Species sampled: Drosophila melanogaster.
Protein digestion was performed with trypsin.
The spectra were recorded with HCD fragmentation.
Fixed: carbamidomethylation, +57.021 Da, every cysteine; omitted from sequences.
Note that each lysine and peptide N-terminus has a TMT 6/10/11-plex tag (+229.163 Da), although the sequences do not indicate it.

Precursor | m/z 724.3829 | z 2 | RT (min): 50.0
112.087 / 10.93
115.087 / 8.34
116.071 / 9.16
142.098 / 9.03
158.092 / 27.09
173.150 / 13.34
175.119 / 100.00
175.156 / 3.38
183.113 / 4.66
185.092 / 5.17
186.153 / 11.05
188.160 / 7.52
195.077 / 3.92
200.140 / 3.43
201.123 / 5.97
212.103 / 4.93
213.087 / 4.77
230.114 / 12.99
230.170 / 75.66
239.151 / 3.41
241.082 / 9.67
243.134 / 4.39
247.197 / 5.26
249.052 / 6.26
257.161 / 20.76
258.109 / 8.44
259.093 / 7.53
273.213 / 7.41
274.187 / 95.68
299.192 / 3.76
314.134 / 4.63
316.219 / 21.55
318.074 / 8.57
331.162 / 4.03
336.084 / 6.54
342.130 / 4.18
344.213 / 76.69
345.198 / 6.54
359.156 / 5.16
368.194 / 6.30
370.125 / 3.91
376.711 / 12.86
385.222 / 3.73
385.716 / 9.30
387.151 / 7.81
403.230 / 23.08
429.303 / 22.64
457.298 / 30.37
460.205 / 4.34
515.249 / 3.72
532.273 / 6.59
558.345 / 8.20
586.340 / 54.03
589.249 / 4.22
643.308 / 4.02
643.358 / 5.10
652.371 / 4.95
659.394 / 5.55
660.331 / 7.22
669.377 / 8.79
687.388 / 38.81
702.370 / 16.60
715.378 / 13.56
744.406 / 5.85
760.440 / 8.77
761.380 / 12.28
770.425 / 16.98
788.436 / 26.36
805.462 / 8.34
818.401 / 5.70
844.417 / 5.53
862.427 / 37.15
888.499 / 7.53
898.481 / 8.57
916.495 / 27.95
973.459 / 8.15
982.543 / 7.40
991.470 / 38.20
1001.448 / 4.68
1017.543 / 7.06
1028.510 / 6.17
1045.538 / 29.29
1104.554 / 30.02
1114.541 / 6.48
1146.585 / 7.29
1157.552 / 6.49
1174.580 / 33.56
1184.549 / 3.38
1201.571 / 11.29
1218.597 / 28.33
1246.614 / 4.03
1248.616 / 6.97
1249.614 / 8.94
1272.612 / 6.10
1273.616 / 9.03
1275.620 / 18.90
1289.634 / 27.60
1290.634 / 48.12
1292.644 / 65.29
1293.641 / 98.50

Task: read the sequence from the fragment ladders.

From precursor m/z 724.3829 and charge 2+, the neutral mass comes to 1446.751 Da.

y ions read from the C-terminal end; the starting point is water plus a proton (19.018):
y1 175.119: +156.101 = R
y2 274.187: +99.068 = V
y3 403.230: +129.043 = E
y4 532.273: +129.043 = E
y5 660.331: +128.058 = Q
y6 761.380: +101.049 = T
y7 862.427: +101.047 = T
y8 991.470: +129.043 = E
y9 1104.554: +113.084 = L/I
Going from the last y ion to the whole peptide (MH+): 343.20 = N with the terminal +229.16

From a start of one proton (1.007), the b ions read from the N-terminal end:
b1 344.213: +343.206 = N with the terminal +229.16
b2 457.298: +113.085 = L/I
b3 586.340: +129.042 = E
b4 687.388: +101.048 = T
b5 788.436: +101.048 = T
b6 916.495: +128.059 = Q
b7 1045.538: +129.043 = E
b8 1174.580: +129.042 = E
Going from the last b ion to the whole peptide (MH+ minus water): 255.17 = a gap that may be R + V (this step gives no order)

So the match is NIETTQEEVR, and its mass works out to 1446.752 Da. These steps cannot tell L from I.

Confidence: 99%
Interpreted peaks: 112.09 (immonium R-NH3), 158.09 (y1-NH3), 175.12 (y1), 212.10 (internal TQ-H2O), 230.11 (internal TQ), 230.17 (cleaved tag), 241.08 (internal EE-H2O), 243.13 (internal IE), 257.16 (y2-NH3), 258.11 (internal QE), 259.09 (internal EE), 274.19 (y2), 316.22 (a1), 331.16 (internal TTQ), 344.21 (b1), 359.16 (internal TQE), 385.22 (y3-H2O), 387.15 (internal QEE), 403.23 (y3), 429.30 (a2), 457.30 (b2), 460.21 (internal ETTQ), 515.25 (y4-NH3), 532.27 (y4), 558.35 (a3), 586.34 (b3), 643.31 (y5-NH3), 659.39 (a4), 660.33 (y5), 669.38 (b4-H2O), 687.39 (b4), 715.38 (parent-H2O(2+)), 760.44 (a5), 761.38 (y6), 770.43 (b5-H2O), 788.44 (b5), 844.42 (y7-H2O), 862.43 (y7), 888.50 (a6), 898.48 (b6-H2O), 916.50 (b6), 973.46 (y8-H2O), 991.47 (y8), 1017.54 (a7), 1028.51 (b7-NH3), 1045.54 (b7), 1104.55 (y9), 1146.59 (a8), 1157.55 (b8-NH3), 1174.58 (b8)